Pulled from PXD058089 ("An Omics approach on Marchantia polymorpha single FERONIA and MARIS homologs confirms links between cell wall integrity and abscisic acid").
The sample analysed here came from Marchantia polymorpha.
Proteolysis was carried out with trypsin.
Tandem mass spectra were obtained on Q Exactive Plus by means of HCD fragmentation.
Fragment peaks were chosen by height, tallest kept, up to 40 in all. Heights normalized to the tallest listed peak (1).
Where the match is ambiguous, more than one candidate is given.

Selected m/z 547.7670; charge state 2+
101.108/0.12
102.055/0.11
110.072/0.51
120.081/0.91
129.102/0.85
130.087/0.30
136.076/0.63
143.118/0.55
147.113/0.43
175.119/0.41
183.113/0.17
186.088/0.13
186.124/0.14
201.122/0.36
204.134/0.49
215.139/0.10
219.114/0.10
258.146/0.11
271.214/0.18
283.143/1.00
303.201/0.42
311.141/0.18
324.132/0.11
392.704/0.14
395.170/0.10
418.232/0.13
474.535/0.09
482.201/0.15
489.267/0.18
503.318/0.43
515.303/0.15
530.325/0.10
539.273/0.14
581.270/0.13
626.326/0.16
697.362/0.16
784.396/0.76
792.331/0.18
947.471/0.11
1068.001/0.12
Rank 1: FYSAHADVGK
Match confidence: 99%
Mods: none
Formula: C50H71N13O15
Theoretical neutral mass: 1093.5193 Da
Mass error: +0.2 ppm
Bond coverage: 9 of 9
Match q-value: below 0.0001
Protein: SMP-30/Gluconolactonase/LRE-like region domain-containing protein (AXG93_492s1050, A0A176W3I4)
Matched peaks:
101.108/0.12 (Imm-K)
102.055/0.11 (?)
110.072/0.51 (Imm-H)
120.081/0.91 (Imm-F)
129.102/0.85 (y1-H2O)
130.087/0.30 (y1-NH3)
136.076/0.63 (Imm-Y)
143.118/0.55 (?)
147.113/0.43 (y1)
175.119/0.41 (?)
183.113/0.17 (?)
186.088/0.13 (?)
186.124/0.14 (y2-H2O)
201.122/0.36 (?)
204.134/0.49 (y2)
215.139/0.10 (?)
219.114/0.10 (?)
258.146/0.11 (?)
271.214/0.18 (?)
283.143/1.00 (a2)
303.201/0.42 (y3)
311.141/0.18 (b2)
324.132/0.11 (internal HAD)
392.704/0.14 (y8++)
395.170/0.10 (internal AHAD)
418.232/0.13 (y4)
474.535/0.09 (?)
482.201/0.15 (?)
489.267/0.18 (y5)
503.318/0.43 (?)
515.303/0.15 (?)
530.325/0.10 (?)
539.273/0.14 (?)
581.270/0.13 (?)
626.326/0.16 (y6)
697.362/0.16 (y7)
784.396/0.76 (y8)
792.331/0.18 (b7)
947.471/0.11 (y9)
1068.001/0.12 (?)